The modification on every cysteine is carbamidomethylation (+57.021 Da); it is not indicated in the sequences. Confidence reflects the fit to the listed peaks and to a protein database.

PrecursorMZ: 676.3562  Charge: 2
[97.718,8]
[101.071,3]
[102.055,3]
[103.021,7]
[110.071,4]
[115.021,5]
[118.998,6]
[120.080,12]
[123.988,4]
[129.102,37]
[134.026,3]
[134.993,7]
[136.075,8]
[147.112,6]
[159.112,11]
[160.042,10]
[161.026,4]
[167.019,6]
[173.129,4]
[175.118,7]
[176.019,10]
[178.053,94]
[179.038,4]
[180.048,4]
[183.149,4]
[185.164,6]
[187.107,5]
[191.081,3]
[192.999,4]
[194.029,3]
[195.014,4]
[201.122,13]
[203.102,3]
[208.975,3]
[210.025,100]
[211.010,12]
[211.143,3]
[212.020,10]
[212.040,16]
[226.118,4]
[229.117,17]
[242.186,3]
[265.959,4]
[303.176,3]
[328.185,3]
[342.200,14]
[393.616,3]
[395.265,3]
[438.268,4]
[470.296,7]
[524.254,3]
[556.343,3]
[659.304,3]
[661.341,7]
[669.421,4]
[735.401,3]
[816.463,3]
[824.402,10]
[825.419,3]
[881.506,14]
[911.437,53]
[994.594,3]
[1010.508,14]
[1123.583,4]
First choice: LDLVSYNMLQR
Estimated probability: 99%
Formula: C59H98N16O18S
Precursor error: +0.9 ppm
Intensity explained: 24%
Backbone bonds with an ion: 7 of 10
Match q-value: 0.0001
Measured neutral mass: 1350.698 Da
Order not shown by the fragments: L1-D2, N7-L9
Fragment assignments: 101.07 -> imm(Q), 136.08 -> imm(Y), 175.12 -> y1, 201.12 -> a2, 229.12 -> b2, 303.18 -> y2, 328.19 -> int. DLV, 342.20 -> b3, 661.34 -> y5, 824.40 -> y6, 911.44 -> y7, 1010.51 -> y8, 1123.58 -> y9

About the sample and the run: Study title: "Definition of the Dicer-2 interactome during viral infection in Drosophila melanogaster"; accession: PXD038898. Sample source (organism): Drosophila melanogaster. Sample conditions: material: whole adult flies; extract: anti-GFP immunoprecipitate. Digestion was done with trypsin. Mass spectrometer used: Q Exactive.